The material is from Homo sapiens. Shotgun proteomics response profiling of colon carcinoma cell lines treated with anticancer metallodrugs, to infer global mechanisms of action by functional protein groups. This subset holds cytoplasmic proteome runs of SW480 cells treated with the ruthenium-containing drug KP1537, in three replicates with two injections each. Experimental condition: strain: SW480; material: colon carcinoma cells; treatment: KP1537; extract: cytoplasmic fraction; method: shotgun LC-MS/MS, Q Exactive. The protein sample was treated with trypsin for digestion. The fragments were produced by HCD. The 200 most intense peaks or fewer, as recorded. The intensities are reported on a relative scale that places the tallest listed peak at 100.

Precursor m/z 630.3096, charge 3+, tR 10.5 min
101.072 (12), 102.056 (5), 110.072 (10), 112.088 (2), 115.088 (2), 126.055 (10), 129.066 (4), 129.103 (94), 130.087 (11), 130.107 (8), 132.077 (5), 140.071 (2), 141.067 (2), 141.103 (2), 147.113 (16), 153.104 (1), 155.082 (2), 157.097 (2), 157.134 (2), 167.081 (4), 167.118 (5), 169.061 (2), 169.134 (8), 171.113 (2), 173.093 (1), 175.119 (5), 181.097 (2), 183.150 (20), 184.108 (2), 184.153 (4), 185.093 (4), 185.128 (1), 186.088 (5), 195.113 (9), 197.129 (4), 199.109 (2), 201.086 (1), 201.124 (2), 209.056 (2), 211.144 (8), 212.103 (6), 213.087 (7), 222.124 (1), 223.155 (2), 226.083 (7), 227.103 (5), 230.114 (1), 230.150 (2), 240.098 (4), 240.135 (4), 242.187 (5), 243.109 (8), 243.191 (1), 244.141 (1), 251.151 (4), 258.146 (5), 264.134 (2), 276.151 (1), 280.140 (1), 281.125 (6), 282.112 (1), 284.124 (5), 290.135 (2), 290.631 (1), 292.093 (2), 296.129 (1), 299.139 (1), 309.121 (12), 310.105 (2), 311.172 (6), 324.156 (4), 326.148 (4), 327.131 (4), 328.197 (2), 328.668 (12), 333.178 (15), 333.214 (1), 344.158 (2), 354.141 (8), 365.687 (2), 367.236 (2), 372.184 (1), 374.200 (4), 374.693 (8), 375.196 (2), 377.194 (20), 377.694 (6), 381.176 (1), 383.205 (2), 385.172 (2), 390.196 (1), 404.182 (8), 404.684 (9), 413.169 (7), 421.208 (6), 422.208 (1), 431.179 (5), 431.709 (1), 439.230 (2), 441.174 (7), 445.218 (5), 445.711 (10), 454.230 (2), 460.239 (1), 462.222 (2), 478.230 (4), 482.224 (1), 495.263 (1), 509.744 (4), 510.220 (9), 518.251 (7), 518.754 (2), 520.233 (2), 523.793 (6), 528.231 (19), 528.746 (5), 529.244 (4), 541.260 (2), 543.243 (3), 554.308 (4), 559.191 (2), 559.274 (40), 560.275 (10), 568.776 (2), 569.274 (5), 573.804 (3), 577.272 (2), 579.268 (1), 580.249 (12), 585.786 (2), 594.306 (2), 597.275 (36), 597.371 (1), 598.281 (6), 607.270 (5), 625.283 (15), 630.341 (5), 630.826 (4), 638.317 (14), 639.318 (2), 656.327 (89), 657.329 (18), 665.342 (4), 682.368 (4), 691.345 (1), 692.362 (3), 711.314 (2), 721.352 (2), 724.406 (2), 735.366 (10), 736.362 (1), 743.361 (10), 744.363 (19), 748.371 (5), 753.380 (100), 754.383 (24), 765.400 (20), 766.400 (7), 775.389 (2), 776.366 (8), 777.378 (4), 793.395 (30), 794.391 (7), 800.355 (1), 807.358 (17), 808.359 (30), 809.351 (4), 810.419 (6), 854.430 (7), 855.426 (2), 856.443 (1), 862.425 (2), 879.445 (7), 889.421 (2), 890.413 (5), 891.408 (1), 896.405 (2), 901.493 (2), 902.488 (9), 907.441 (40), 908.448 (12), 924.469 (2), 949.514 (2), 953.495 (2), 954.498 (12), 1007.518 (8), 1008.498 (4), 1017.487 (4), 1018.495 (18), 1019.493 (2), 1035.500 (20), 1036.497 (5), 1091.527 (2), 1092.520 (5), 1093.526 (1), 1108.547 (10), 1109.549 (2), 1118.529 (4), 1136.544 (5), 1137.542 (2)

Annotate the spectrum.
  147.113 y1
  333.178 y3
  462.222 y4
  559.274 y5
  280.140 y5++
  656.327 y6
  328.668 y6++
  753.380 y7
  377.194 y7++
  854.430 y8
  169.061 b2
  240.098 b3
  354.141 b4
  441.174 b5
  597.275 b6
  299.139 b6++
  793.395 b8
  907.441 b9
  1035.500 b10
  518.251 b10++
  1136.544 b11
  568.776 b11++
  129.103 y1-H2O
  130.087 y1-NH3
  258.146 y2-H2O
  541.260 y5-H2O
  638.317 y6-H2O
  735.366 y7-H2O
  579.268 b6-H2O
  580.249 b6-NH3
  290.135 b6-H2O++
  290.631 b6-NH3++
  775.389 b8-H2O
  776.366 b8-NH3
  890.413 b9-NH3
  445.218 b9-H2O++
  445.711 b9-NH3++
  1017.487 b10-H2O
  509.744 b10-NH3++
  1118.529 b11-H2O
  141.067 a2
  212.103 a3
  326.148 a4
  765.400 a8
  879.445 a9
  1108.547 a11
  129.066 int GA
  167.118 int PP-CO
  169.134 int PV-CO
  171.113 int TP-CO
  181.097 int TP-H2O
  186.088 int AN
  195.113 int PP
  197.129 int PV
  199.109 int TP
  227.103 int PE
  230.114 int QT
  243.109 int NQ
  244.141 int SR
  284.124 int PEG
  311.172 int PVN
  324.156 int PPE
  344.158 int NQT
  381.176 int PPEG
  413.169 int PEGE
  421.208 int PPPE
  439.230 int PVNQ
  478.230 int PPPEG
  510.220 int PPEGE
  607.270 int PPPEGE
  101.072 Imm-Q
  102.056 Imm-E
  112.088 Imm-R-NH3
  130.107 y1-H2O iso1
  377.694 y7++ iso1
  422.208 int PPPE iso1
  518.754 b10++ iso1
  560.275 y5 iso1
  598.281 b6 iso1
  639.318 y6-H2O iso1
  657.329 y6 iso1
  736.362 y7-H2O iso1
  754.383 y7 iso1
  766.400 a8 iso1
  794.391 b8 iso1
  855.426 y8 iso1
  908.448 b9 iso1
  1036.497 b10 iso1
  1109.549 a11 iso1
  1137.542 b11 iso1

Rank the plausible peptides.
1) (pyro)-QGANSRPVNQTPPPEGEK [very high]

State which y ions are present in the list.
y1, y3, y4, y5, y6, y7 and y8.

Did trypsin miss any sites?
No.